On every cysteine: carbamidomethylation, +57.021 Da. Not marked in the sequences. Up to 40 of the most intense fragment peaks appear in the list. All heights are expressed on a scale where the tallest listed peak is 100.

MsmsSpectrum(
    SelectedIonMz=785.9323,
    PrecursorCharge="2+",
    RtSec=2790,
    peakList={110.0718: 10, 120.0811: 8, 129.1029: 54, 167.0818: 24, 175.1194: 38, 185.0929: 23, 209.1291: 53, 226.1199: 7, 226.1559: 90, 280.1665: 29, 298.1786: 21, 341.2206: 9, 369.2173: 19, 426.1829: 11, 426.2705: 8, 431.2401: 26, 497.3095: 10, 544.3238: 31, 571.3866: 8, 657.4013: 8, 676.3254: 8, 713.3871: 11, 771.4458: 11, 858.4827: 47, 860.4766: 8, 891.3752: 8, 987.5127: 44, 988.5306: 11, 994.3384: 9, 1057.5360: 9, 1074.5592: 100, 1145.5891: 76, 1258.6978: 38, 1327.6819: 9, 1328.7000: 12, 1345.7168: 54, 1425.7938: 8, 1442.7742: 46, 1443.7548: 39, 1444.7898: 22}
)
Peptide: KPSLASESNLLQQR
Confidence: 99%
Close rivals: none
Modified residues: none
Error: +1.6 ppm
Matched intensity: 80%
From protein: Protein transport protein Sec16B (SEC16B, Q96JE7)
Location: 214-227
Observed mass: 1569.850 Da
Order taken from the database: none
Peak identities:
m/z 175.1194: y1 +R
m/z 431.2401: y3 +QQ
m/z 544.3238: y4 +L
m/z 657.4013: y5 +L
m/z 771.4458: y6 +N
m/z 858.4827: y7 +S
m/z 987.5127: y8 +E
m/z 1074.5592: y9 +S
m/z 1145.5891: y10 +A
m/z 1258.6978: y11 +L
m/z 1345.7168: y12 +S
m/z 1442.7742: y13 +P
m/z 226.1559: b2 +KP
m/z 426.2705: b4 +SL
m/z 497.3095: b5 +A
m/z 713.3871: b7 +SE
m/z 1057.5360: y9-NH3
m/z 1327.6819: y12-H2O
m/z 1328.7000: y12-NH3
m/z 209.1291: b2-NH3
m/z 167.0818: int PS-H2O
m/z 185.0929: int PS
m/z 280.1665: int PSL-H2O
m/z 298.1786: int PSL
m/z 341.2206: int NLL
m/z 369.2173: int PSLA

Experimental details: Material from Homo sapiens was analysed. The spectra were recorded with HCD fragmentation.